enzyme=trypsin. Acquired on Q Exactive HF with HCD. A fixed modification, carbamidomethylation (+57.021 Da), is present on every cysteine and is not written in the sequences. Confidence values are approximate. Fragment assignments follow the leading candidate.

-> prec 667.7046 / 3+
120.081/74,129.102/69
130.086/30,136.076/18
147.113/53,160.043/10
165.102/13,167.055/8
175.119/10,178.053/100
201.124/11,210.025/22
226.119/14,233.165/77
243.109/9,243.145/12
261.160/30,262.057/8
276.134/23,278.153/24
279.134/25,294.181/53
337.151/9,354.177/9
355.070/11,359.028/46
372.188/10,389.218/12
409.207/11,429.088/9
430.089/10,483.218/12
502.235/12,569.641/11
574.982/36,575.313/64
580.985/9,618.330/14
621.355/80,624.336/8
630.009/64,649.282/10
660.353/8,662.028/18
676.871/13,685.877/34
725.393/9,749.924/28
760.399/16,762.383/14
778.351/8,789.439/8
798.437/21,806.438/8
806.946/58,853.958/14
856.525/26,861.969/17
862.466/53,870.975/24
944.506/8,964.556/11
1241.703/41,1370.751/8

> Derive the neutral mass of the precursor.
2000.092 Da, where the mass equals 3 times (m/z − 1.00728).

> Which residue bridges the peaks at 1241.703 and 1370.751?
The peaks are 129.048 apart, matching glutamate (E) with residue mass 129.043.

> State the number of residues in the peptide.
Residue count: 17.

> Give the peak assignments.
120.081 (F immonium); 129.102 (y1-H2O); 130.086 (y1-NH3); 147.113 (y1); 233.165 (a2); 243.109 (int(QN)); 243.145 (int(NK)); 261.160 (b2); 276.134 (int(FQ)); 278.153 (y2); 372.188 (b3-NH3); 389.218 (b3); 580.985 (y15+++); 621.355 (y11++); 630.009 (y16+++); 662.028 (p-NH3+++); 676.871 (y12-H2O++); 685.877 (y12++); 749.924 (y13++); 760.399 (b6); 762.383 (y7); 789.439 (b14-H2O++); 806.946 (y14++); 853.958 (b15-NH3++); 861.969 (y15-H2O++); 870.975 (y15++); 944.506 (y16++); 1241.703 (y11); 1370.751 (y12)

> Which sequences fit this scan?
{"IFQNKEPLIRPTASQMK": "99%"}